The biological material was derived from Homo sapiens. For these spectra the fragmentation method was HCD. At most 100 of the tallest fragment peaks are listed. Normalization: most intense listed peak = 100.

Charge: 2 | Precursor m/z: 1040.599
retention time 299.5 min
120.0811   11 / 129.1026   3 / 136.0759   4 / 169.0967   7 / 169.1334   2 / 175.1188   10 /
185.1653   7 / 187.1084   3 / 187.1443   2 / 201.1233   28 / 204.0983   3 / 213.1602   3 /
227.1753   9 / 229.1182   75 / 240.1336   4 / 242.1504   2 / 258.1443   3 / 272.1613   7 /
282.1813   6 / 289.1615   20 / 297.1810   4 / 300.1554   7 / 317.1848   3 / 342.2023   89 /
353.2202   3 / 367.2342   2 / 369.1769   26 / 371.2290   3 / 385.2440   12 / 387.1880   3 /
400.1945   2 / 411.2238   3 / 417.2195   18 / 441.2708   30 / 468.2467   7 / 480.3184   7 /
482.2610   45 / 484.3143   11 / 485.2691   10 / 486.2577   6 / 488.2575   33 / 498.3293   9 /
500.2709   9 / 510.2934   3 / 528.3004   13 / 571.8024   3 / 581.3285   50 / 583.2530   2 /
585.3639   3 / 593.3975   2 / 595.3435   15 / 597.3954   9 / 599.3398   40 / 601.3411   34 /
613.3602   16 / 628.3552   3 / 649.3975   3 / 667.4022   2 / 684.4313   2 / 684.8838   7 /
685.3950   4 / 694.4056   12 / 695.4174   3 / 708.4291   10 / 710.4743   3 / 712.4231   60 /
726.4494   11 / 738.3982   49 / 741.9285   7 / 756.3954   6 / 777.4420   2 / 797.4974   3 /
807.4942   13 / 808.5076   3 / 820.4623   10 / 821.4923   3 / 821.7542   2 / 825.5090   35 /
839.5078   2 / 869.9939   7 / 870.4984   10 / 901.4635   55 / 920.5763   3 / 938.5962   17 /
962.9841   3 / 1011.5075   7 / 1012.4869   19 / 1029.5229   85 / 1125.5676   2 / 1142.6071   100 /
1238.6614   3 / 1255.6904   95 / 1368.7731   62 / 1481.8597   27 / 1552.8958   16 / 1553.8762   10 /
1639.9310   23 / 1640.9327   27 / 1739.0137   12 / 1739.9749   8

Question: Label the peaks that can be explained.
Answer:
175.1188 → y1
289.1615 → y3
417.2195 → y4
488.2575 → y5
601.3411 → y6
738.3982 → y7
901.4635 → y8
1029.5229 → y9
1142.6071 → y10
571.8024 → y10^2
1255.6904 → y11
628.3552 → y11^2
1368.7731 → y12
1481.8597 → y13
1552.8958 → y14
1639.9310 → y15
820.4623 → y15^2
869.9939 → y16^2
229.1182 → b2
342.2023 → b3
441.2708 → b4
528.3004 → b5
599.3398 → b6
712.4231 → b7
825.5090 → b8
938.5962 → b9
400.1945 → y4-NH3
1012.4869 → y9-NH3
1238.6614 → y11-NH3
510.2934 → b5-H2O
581.3285 → b6-H2O
807.4942 → b8-H2O
920.5763 → b9-H2O
201.1233 → a2
684.4313 → a7
169.0967 → int. VS-H2O
185.1653 → int. IV-CO
187.1084 → int. VS
213.1602 → int. IV
227.1753 → int. LI
240.1336 → int. VSA-H2O
242.1504 → int. IQ
258.1443 → int. VSA
272.1613 → int. SAL
371.2290 → int. IVSA
385.2440 → int. SALL
136.0759 → imm. Y
870.4984 → y16^2+i
1640.9327 → y15+i

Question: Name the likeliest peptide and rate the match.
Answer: DLIVSALLLIQYHLAQGGR
Estimated probability: 99%

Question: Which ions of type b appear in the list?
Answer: b2, b3, b4, b5, b6, b7, b8 and b9.